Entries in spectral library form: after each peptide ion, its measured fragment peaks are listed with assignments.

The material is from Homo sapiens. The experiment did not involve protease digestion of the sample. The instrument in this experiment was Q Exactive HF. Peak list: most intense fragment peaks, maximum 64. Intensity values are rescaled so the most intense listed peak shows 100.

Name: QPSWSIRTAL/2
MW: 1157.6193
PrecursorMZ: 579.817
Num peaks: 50
83.790 1
84.045 1 Imm-Q-NH3
84.082 2
86.097 21 Imm-L/I
101.072 1 a1+
104.053 2
110.072 1
115.051 1
120.081 4
129.103 1
132.102 6 y1+
136.076 6
143.082 1
143.953 1
145.097 1 internal TA-CO
155.016 1
155.054 1
159.092 9 Imm-W
173.093 1 internal TA
173.129 1
180.114 1
181.098 4
187.087 1
203.140 1 y2+
208.109 14 b2-H2O+
208.467 6
208.479 2
209.092 5 b2-NH3+
246.124 5 internal SW-CO
259.124 1
274.119 5 internal SW
283.406 1
283.497 1
301.353 1
327.264 1
394.687 1
439.203 1
454.210 2
460.289 7 y4+
470.492 1
493.189 2
514.269 2 b9++
529.309 2
573.374 8 y5+
642.401 1 y6-H2O+
660.405 39 y6+
828.401 3
846.478 4 y7+
933.520 33 y8+
1140.618 100
Reliability: very high, 99%

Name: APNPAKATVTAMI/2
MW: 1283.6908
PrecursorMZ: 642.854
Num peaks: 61
101.072 4
104.054 89 Imm-M
104.778 3
110.072 6
114.169 4
114.499 4
120.081 17
129.103 17
132.102 30 y1+
136.076 6
141.103 20 a2+
159.092 3
165.055 5
166.087 4
169.098 21 b2+
173.093 7 internal AT
173.129 7 internal TV-CO
175.090 14 internal AM-CO
181.062 5
182.082 6
188.217 4
201.124 16 internal TV
203.085 9 internal AM
208.878 16
208.889 9
212.104 20 internal PN
215.139 6
216.099 37
242.151 4
263.102 6
263.143 54 y2+
283.141 19 b3+
297.194 5 internal PAK
300.193 25
363.168 4 b4-NH3+
380.196 5 b4+
417.235 8 b9-NH3++
425.780 5
451.231 8 b5+
486.268 5
491.813 6
494.270 6
495.770 4
497.789 8
502.781 29 b11-H2O++
511.788 22 b11++
530.798 7
560.663 6
579.327 9 b6+
679.375 8
740.429 21
751.410 10 b8+
850.478 10 b9+
906.487 8
933.518 18 b10-H2O+
951.525 12 b10+
1002.567 15 y10+
1004.557 19 b11-H2O+
1022.564 100 b11+
1153.599 12 b12+
1285.739 46
Reliability: very high, 99%

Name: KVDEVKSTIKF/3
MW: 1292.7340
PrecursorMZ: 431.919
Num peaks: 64
91.055 3
98.985 2
102.055 4 Imm-E
110.072 11
119.049 3
120.081 49 Imm-F
129.102 100
130.087 1
136.076 41
140.071 1
147.044 1
147.113 2
165.055 5
166.086 19 y1+
182.082 7
183.149 9
187.144 1
197.165 1
199.108 1
201.208 2
203.103 2
210.160 1 b2-H2O+
211.144 2 b2-NH3+
215.103 3
228.171 3 b2+
242.186 4
245.077 4
247.108 1
267.109 3
277.154 3 y2-NH3+
284.161 1
294.181 11 y2+
326.170 3 b3-NH3+
343.198 2 b3+
344.145 6 internal VDE
355.192 1
430.266 4 internal KSTI
444.246 3 b8++
455.213 7 b4-NH3+
472.241 1 b4+
521.294 1
523.250 1
529.204 2
529.335 1
543.315 2 a5+
554.280 1 b5-NH3+
558.359 1
571.309 5 b5+
577.335 1 y5-H2O+
595.344 3 y5+
657.290 2
657.422 1
660.322 1
664.276 1
683.301 2
692.267 1
724.444 1
737.374 1
820.361 4
844.472 1
870.471 1
887.480 1 b8+
920.523 1
1031.177 1
Reliability: very high, 99%